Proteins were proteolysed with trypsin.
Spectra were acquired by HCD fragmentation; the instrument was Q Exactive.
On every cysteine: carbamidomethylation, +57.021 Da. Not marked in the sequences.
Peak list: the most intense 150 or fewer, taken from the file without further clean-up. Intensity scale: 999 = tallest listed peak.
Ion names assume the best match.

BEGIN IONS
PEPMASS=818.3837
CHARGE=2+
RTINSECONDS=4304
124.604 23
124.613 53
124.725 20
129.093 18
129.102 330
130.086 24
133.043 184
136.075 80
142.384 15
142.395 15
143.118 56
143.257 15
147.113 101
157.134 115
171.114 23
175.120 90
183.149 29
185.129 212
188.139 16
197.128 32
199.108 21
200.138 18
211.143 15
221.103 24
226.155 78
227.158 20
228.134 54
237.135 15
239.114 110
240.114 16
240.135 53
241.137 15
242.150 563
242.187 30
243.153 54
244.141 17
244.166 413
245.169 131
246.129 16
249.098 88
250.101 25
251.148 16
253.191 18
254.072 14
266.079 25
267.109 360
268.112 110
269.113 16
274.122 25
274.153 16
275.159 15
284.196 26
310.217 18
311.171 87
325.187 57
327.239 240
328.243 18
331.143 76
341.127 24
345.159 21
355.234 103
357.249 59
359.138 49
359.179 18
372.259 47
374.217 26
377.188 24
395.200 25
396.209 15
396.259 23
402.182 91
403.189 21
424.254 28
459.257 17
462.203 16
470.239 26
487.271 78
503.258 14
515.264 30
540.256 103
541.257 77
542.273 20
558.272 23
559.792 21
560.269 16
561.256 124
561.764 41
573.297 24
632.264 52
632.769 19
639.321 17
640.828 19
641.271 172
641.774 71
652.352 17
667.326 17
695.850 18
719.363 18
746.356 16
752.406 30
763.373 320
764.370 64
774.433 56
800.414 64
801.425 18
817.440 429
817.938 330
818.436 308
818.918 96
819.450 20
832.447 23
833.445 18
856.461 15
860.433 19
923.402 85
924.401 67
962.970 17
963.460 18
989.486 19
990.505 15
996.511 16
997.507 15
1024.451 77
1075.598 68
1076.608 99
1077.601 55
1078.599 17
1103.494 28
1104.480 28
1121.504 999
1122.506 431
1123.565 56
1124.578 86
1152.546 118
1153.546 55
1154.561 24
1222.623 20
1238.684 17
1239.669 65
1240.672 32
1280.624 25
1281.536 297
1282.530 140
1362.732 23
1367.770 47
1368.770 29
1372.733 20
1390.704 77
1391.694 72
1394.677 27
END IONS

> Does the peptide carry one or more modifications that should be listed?
The answer is no.

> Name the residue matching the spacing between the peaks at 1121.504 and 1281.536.
Gap: 160.032 | Match: cysteine (C) with carbamidomethylation | Residue mass: 160.031

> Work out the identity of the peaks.
- y1 +R, 175.12
- y3 +QA, 374.22
- y4 +E, 503.26
- y6 +PY, 763.37
- y7 +C, 923.40
- y7²⁺, 462.20
- y8 +T, 1024.45
- y9 +P, 1121.50
- y9²⁺, 561.26
- y10 +C, 1281.54
- y10²⁺, 641.27
- b2 +LA, 185.13
- b3 +G, 242.15
- b4 +L, 355.23
- b5 +C, 515.26
- y9-H2O, 1103.49
- y9-NH3, 1104.48
- y10-H2O²⁺, 632.26
- a2, 157.13
- a4, 327.24
- a5, 487.27
- internal GL-CO, 143.12
- internal GL, 171.11
- internal PT, 199.11
- internal LC-CO, 246.13
- internal LC, 274.12
- internal GLC, 331.14
- internal CPT-H2O, 341.13
- internal CPT, 359.14
- internal AGLC, 402.18
- Imm-C(cam), 133.04
- Imm-Y, 136.08
- b3 13C, 243.15
- a4 13C, 328.24
- internal AGLC 13C, 403.19
- y10-H2O²⁺ 13C, 632.77
- y10²⁺ 13C, 641.77
- y6 13C, 764.37
- y7 13C, 924.40
- y9 13C, 1122.51
- y10 13C, 1282.53

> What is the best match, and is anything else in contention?
LAGLCPTCPYEQAR (confident, 99%)

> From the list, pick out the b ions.
b2, b3, b4 and b5.